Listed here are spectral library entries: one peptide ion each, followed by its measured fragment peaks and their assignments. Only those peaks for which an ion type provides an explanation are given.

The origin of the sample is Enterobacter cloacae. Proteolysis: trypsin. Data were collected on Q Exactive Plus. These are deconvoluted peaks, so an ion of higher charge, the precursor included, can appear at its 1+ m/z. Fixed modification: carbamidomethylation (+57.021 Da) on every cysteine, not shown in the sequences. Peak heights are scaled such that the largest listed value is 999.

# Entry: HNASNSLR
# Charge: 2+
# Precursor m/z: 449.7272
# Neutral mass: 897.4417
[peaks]
{86.097, 39}[immonium L/I] {110.072, 999}[immonium H]
{158.092, 30}[y1-NH3] {175.119, 116}[y1]
{224.115, 18}[a2] {235.083, 52}[b2-NH3]
{252.109, 163}[b2] {305.136, 24}[b3-H2O]
{440.724, 23}[precursor-H2O^2] {489.280, 16}[y4]
{576.311, 78}[y5] {647.347, 305}[y6]
{743.382, 11}[y7-H2O] {744.367, 56}[y7-NH3]
{761.391, 517}[y7] {898.450, 340}[precursor]
//
Probability: 99%